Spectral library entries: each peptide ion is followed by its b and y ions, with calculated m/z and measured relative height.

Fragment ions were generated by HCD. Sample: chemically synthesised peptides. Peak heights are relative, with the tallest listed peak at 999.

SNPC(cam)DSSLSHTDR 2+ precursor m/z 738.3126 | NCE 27
175.119	20	y1
202.082	50	b2
391.194	20	y3
528.253	20	y4
589.249	20	y10^2
615.284	50	y5
637.775	999	y11^2
694.797	20	y12^2
728.369	20	y6
815.401	20	y7
902.433	50	y8
1017.460	60	y9
1177.490	40	y10
1274.543	90	y11

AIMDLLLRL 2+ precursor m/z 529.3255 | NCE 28
132.102	80	y1
185.128	320	b2
288.203	70	y2
401.287	130	y3
431.196	70	b4
514.371	170	y4
544.280	50	b5
627.455	210	y5
742.482	390	y6
873.523	999	y7

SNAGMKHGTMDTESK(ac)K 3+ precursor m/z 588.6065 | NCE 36
147.113	300	y1
202.082	999	b2
273.119	130	b3
317.218	380	y2
404.250	569	y3
533.293	180	y4
588.272	380	y10^2
589.276	50	b6
634.341	390	y5
652.319	160	y11^2
746.350	280	y13^2
749.368	420	y6
781.869	360	y14^2
880.408	210	y7
981.456	110	y8
1038.477	400	y9
1175.536	320	y10

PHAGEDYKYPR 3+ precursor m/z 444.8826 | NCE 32
175.119	170	y1
235.119	569	b2
272.172	380	y2
282.169	130	y4^2
304.127	10	b6^2
306.156	50	b3
363.178	20	b4
363.700	390	y5^2
421.214	60	y6^2
435.235	999	y3
485.735	30	y7^2
492.220	30	b5
514.246	130	y8^2
549.764	280	y9^2
563.330	370	y4
607.247	200	b6
618.294	190	y10^2
726.393	120	y5
770.310	30	b7
841.420	70	y6
970.463	20	y7
1027.484	90	y8
1098.521	60	y9

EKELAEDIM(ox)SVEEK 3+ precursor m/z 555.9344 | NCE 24
147.113	70	y1
258.145	60	b2
276.155	130	y2
296.153	30	y5^2
350.679	20	b6^2
369.671	240	y6^2
387.187	100	b3
405.198	140	y3
408.193	90	b7^2
426.213	310	y7^2
464.735	80	b8^2
483.726	90	y8^2
500.271	60	b4
504.266	120	y4
538.252	150	b9^2
548.247	50	y9^2
571.309	60	b5
581.768	20	b10^2
583.766	80	y10^2
591.298	789	y5
631.303	20	b11^2
640.308	20	y11^2
695.824	20	b12^2
700.351	60	b6
704.829	10	y12^2
738.334	999	y6
768.877	20	y13^2
815.378	619	b7
851.418	90	y7
928.462	110	b8
966.445	120	y8
1075.498	10	b9
1095.487	20	y9

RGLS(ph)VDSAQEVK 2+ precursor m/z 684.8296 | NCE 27
147.113	829	y1
214.130	150	b2
246.181	999	y2
327.214	90	b3
375.224	260	y3
497.721	120	b9^2
562.243	290	b10^2
574.320	70	y5
611.777	80	b11^2
661.352	529	y6
708.308	350	b6
776.378	180	y7
795.340	80	b7
866.377	140	b8
875.447	280	y8
994.435	350	b9
1042.445	80	y9
1123.478	869	b10
1222.546	370	b11

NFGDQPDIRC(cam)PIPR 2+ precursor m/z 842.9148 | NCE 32
175.119	120	y1
262.119	70	b2
272.172	130	y2
434.167	60	b4
456.266	639	y7^2
482.309	80	y4
513.779	20	y8^2
562.226	40	b5
562.306	100	y9^2
626.335	999	y10^2
642.339	80	y5
774.305	60	b7
785.893	20	y13^2
911.524	150	y7

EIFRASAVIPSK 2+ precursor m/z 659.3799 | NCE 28
147.113	89	y1
234.145	107	y2
331.198	892	y3
444.282	71	y4
594.859	18	y11^2
775.410	71	b7
874.478	321	b8
987.562	999	b9
1171.647	36	b11

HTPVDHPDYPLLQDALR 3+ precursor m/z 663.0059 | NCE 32
175.119	300	y1
239.114	849	b2
288.203	50	y2
359.240	300	y3
450.204	210	b8^2
463.277	170	y8^2
474.267	140	y4
531.736	80	b9^2
544.809	60	y9^2
550.262	170	b5
602.326	310	y5
650.848	160	y11^2
687.321	150	b6
715.410	410	y6
719.378	110	y12^2
757.375	50	b13^2
776.891	80	y13^2
828.494	240	y7
874.952	599	y15^2
899.401	40	b8
925.547	999	y8
1088.610	370	y9
1203.637	130	y10
1300.690	509	y11

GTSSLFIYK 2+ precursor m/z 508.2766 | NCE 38
147.113	430	y1
159.076	290	b2
310.176	999	y2
423.260	310	y3
570.329	400	y4
683.413	150	y5
770.445	130	y6
857.477	170	y7